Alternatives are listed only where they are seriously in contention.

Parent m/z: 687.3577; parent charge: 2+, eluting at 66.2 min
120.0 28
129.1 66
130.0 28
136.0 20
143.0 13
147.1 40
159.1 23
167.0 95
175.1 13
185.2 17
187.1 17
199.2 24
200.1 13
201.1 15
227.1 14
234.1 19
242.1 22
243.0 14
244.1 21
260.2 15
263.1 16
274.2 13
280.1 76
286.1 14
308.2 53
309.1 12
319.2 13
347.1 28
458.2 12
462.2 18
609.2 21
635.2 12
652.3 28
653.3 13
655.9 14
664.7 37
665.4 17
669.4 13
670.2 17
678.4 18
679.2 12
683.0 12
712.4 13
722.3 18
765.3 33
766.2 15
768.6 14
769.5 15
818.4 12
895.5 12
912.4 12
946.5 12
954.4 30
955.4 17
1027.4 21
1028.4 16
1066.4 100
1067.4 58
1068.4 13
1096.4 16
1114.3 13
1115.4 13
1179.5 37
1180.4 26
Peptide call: H[+57.0215]LSQEIFDSLK, probability 85%
Theoretical neutral mass: 1372.6987 Da; Mass error: +1.6 ppm; Intensity explained: 60%; From protein: Arginine kinase (A0A913WVJ4); Protein positions: 386-396; Precursor neutral mass: 1372.701 Da
Explained peaks: 120.0 [immonium F], 129.1 [y1-H2O], 147.1 [y1], 167.0 [a1], 242.1 [y2-H2O], 260.2 [y2], 280.1 [a2], 308.2 [b2], 347.1 [y3], 462.2 [y4], 609.2 [y5], 635.2 [b5-NH3], 652.3 [b5], 653.3 [b5 iso1], 678.4 [prec-H2O²⁺], 722.3 [y6], 765.3 [b6], 766.2 [b6 iso1], 912.4 [b7], 1027.4 [b8], 1028.4 [b8 iso1], 1066.4 [y9], 1067.4 [y9 iso1], 1096.4 [b9-H2O], 1114.3 [b9], 1179.5 [y10], 1180.4 [y10 iso1]

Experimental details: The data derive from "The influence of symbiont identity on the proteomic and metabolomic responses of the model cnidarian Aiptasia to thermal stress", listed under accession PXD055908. Taxonomy: Exaiptasia diaphana. Conditions of this sample: material: host tissue fraction (symbionts removed). Protein cleavage by trypsin. Instrument: Orbitrap Fusion Lumos (fragmentation by HCD). MS2 resolution: low (0.5 m/z tolerance).